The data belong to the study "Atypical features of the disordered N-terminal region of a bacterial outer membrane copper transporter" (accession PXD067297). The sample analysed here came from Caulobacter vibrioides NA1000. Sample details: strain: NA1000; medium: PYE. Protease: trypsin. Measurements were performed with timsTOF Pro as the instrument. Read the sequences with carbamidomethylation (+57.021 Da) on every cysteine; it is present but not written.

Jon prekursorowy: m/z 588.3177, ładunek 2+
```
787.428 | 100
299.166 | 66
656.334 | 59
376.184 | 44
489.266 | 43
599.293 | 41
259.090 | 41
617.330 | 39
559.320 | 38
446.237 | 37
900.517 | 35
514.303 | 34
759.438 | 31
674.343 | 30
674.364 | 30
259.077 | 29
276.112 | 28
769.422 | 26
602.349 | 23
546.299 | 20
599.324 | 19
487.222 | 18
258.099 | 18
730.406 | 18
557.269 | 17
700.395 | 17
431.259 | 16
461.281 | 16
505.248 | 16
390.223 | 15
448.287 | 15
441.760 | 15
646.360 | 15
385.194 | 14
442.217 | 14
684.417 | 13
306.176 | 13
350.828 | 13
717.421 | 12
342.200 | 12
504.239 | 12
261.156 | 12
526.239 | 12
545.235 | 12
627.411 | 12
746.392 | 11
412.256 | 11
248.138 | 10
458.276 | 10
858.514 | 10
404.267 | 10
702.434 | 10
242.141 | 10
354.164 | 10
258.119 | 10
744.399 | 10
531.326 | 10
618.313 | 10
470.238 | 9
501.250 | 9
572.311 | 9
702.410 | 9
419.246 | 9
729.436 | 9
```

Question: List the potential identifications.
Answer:
1. GLQFLDLIQE, probability 0.99

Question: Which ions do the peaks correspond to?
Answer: 787.428 = b7, 299.166 = b3, 656.334 = b6-H2O, 376.184 = internal-FLD, 489.266 = internal-FLDL, 599.293 = y5-H2O, 259.090 = y2-NH3, 559.320 = b5, 446.237 = b4, 900.517 = b8, 759.438 = a7, 674.343 = b6, 276.112 = y2, 769.422 = b7-H2O, 730.406 = y6, 342.200 = internal-LDL, 504.239 = internal-QFLD, 531.326 = a5

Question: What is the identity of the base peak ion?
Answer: It is b7 at m/z 787.428: the first 7 residues (GLQFLDL), charge 1+.